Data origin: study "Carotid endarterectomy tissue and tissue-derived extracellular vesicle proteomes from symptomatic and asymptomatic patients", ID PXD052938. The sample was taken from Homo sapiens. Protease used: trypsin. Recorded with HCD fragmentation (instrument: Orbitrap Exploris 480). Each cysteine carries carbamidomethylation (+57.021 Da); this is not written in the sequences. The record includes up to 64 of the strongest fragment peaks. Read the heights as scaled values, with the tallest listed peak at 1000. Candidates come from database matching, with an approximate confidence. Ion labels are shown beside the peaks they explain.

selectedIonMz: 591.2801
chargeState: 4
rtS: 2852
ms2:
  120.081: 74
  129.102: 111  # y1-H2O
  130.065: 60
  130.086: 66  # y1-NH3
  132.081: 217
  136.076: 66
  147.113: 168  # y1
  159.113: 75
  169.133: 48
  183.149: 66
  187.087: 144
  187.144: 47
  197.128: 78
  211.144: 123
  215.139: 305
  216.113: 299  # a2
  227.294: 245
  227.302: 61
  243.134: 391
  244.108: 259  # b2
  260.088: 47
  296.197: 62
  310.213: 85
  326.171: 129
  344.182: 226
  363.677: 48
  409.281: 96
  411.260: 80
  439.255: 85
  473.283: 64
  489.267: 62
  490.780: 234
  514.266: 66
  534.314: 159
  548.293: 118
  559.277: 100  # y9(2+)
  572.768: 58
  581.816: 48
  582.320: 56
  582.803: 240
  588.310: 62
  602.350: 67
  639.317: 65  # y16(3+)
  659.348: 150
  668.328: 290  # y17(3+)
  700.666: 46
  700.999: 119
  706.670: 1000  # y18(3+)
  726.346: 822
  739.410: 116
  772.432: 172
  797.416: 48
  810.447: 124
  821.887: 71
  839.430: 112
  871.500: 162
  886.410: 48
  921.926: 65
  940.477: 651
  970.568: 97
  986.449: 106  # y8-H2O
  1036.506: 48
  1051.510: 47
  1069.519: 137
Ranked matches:
1) GWDSVDREVAEIRQEDEAEK picked at isotope +1 (80%)
Neutral mass: 2361.091 Da (M+1 peak)